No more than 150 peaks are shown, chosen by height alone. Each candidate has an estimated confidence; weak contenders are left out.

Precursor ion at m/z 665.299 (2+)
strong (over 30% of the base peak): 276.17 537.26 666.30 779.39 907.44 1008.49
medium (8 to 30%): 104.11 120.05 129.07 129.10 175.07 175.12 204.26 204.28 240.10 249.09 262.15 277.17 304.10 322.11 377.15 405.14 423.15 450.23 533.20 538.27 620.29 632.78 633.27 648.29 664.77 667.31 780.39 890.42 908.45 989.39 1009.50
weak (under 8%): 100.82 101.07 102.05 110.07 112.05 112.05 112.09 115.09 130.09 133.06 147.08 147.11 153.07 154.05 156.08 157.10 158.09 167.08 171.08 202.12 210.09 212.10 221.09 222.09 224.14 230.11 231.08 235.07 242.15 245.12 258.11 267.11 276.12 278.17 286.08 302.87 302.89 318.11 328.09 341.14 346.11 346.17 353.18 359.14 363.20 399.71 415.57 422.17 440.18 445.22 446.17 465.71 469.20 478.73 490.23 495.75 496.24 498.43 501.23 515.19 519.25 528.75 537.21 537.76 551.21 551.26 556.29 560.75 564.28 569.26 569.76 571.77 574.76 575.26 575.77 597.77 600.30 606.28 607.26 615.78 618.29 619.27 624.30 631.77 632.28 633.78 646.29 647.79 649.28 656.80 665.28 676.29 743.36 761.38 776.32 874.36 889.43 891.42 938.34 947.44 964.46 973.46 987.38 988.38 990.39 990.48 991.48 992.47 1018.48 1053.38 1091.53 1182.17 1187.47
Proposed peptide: SSM[Oxidation]TQLESSTSR (very high)
Modifications: oxidation on M3
Bond coverage: 9 of 11
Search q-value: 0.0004
Protein: Titin (Ttn, A2ASS6)
Taxon: Mus musculus
Labelled peaks: 779.39 = y7, 537.26 = y5, 1008.49 = y9, 907.44 = y8, 1009.50 = y9+i, 780.39 = y7+i, 322.11 = b3, 175.12 = y1, 450.23 = y4, 908.45 = y8+i, 890.42 = y8-NH3, 304.10 = b3-H2O, 249.09 = M[Oxidation]T internal, 377.15 = M[Oxidation]TQ internal, 405.14 = b4-H2O, 538.27 = y5+i, 423.15 = b4, 648.29 = y6-H2O, 175.07 = b2, 533.20 = b5-H2O, 262.15 = y2, 990.48 = y9-H2O, 231.08 = M[Oxidation]T-H2O internal, 363.20 = y3, 101.07 = imm. Q, 889.43 = y8-H2O, 495.75 = y9-H2O^2, 551.21 = b5, 569.26 = y10-H2O^2, 258.11 = b3-CH4SO, 230.11 = TQ internal, 212.10 = TQ-H2O internal, 221.09 = M[Oxidation]T-CO internal, 359.14 = M[Oxidation]TQ-H2O internal, 147.08 = a2, 891.42 = y8-NH3+i, 991.48 = y9-H2O+i, 235.07 = SM[Oxidation] internal, 102.05 = imm. E, 569.76 = y10-H2O^2+i, 761.38 = y7-H2O, 1091.53 = y10-CH4SO, 276.12 = SST internal, 245.12 = y2-NH3, 496.24 = y9-H2O^2+i, 646.29 = b6-H2O, 158.09 = y1-NH3, 490.23 = M[Oxidation]TQL internal, 242.15 = QL internal, 519.25 = y5-H2O, 445.22 = y8-H2O^2, 649.28 = y6-NH3, 600.30 = b6-CH4SO, 776.32 = b7-NH3, 112.09 = imm. R-NH3, 202.12 = TQ-CO internal, 346.17 = y3-NH3

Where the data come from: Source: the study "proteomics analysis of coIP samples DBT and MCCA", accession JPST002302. Derived from Mus musculus. The digesting enzyme was trypsin. Setup: Q Exactive, HCD.